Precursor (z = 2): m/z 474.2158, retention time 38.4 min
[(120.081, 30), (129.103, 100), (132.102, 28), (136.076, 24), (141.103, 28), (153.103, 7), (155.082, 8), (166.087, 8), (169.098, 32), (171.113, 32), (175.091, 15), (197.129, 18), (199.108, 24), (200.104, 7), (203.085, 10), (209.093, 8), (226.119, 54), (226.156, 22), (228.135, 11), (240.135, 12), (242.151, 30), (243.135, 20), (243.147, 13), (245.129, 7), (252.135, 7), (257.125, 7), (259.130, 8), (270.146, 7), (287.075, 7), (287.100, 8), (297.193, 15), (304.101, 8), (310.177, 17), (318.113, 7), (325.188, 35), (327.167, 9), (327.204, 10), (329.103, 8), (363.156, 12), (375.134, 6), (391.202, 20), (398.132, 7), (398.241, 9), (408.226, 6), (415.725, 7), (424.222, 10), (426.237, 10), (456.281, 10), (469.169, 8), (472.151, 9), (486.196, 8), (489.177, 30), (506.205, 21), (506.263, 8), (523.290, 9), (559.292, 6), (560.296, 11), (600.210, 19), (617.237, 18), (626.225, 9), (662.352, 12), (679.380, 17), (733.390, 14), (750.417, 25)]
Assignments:
* 132.102 = y1 +L
* 203.085 = b2 +MA
* 318.113 = b3 +D
* 375.134 = b4 +G
* 489.177 = b5 +N
* 617.237 = b6 +Q
* 242.151 = y2-H2O
* 243.135 = y2-NH3
* 472.151 = b5-NH3
* 600.210 = b6-NH3
* 175.091 = a2
Candidate: MADGNQAQL
Estimated confidence: firm
Molecular formula: C37H62N12O15S
Monoisotopic mass: 946.4178 Da
Mass error: -0.8 ppm
Protein's organism: Homo sapiens
Observed mass: 946.417 Da
Residues whose order the peaks leave open: M1-A2, A7-Q8
Likely interfering peptide: TPAGVVNKY, 2+, precursor 474.76. Ions: b2 199.108, b3 270.146, y2 310.177, b4 327.167, y3 424.222, b5 426.237, y4 523.290, y6 679.380, y7 750.417

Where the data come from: Sample origin: Homo sapiens. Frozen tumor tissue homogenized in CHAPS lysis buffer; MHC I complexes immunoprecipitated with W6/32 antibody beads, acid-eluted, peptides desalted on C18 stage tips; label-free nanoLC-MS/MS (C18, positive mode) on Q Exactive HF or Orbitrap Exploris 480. Recorded for this sample: material: lung tumor tissue; clinical group: non-small cell lung carcinoma; extract: MHC class I immunoprecipitation (W6/32), eluted peptides. Digestion protocol: none (no protease).